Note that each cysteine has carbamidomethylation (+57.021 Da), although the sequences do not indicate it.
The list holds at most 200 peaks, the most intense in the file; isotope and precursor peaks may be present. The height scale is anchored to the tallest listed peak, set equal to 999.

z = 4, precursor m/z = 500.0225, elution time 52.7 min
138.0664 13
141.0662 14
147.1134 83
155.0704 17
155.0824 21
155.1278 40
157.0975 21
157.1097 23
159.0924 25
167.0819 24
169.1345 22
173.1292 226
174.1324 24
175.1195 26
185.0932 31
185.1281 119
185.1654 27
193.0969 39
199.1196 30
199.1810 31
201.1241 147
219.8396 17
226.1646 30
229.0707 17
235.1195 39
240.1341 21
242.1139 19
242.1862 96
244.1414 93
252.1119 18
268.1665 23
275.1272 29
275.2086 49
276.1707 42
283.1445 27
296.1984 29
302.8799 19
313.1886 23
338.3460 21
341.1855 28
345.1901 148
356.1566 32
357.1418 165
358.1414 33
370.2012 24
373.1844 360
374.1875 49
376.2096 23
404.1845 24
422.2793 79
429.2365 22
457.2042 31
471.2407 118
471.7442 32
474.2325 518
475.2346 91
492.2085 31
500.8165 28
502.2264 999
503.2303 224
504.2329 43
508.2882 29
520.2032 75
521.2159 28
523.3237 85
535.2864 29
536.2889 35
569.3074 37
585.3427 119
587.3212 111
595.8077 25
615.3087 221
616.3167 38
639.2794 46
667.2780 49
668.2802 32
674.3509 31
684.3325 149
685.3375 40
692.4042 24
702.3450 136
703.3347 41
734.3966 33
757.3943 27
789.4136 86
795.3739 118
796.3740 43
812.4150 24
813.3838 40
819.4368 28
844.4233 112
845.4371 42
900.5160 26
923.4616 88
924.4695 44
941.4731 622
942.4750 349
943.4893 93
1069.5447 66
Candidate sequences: {"RSEELSLLKPSGDYFKK": 0.99}
Molecular formula: C90H145N23O28
Explained intensity: 76%
Protein match: Fermitin family homolog 1 (FERMT1, Q9BQL6)
Residues: 132-148
Taxon: Homo sapiens
Residues the ladder does not order: R1-S2, G12-D13
Ions assigned: [(147.1134, "y1"), (157.0975, "int. PS-CO"), (167.0819, "int. PS-H2O"), (173.1292, "int. LS-CO"), (174.1324, "int. LS-CO 13C"), (185.0932, "int. PS"), (201.1241, "int. LS"), (242.1139, "int. PSG"), (242.1862, "int. LK"), (244.1414, "b2"), (275.2086, "y2"), (276.1707, "int. FK"), (313.1886, "int. KPS"), (345.1901, "a3"), (356.1566, "b3-NH3"), (357.1418, "int. PSGD"), (358.1414, "int. PSGD 13C"), (373.1844, "b3"), (374.1875, "b3 13C"), (422.2793, "y3"), (471.2407, "y8^2"), (471.7442, "y8^2 13C"), (474.2325, "a4"), (475.2346, "a4 13C"), (502.2264, "b4"), (503.2303, "b4 13C"), (504.2329, "b4 13C2"), (520.2032, "int. PSGDY"), (535.2864, "y9^2"), (585.3427, "y4"), (587.3212, "a5"), (615.3087, "b5"), (616.3167, "b5 13C"), (667.2780, "int. PSGDYF"), (668.2802, "int. PSGDYF 13C"), (674.3509, "a6"), (684.3325, "b6-H2O"), (685.3375, "b6-H2O 13C"), (702.3450, "b6"), (757.3943, "y6"), (844.4233, "y7"), (923.4616, "y8-H2O"), (924.4695, "y8-H2O 13C"), (941.4731, "y8"), (942.4750, "y8 13C")]

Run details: The origin of the sample is Homo sapiens. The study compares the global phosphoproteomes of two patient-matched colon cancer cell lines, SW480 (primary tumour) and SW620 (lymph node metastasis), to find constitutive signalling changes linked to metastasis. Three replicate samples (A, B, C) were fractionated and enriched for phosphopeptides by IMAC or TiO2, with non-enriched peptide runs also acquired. Recorded for this sample: material: cultured colon cancer cells; method: Q Exactive LC-MS/MS. Proteins were subjected to digestion with trypsin. Fragmentation by HCD.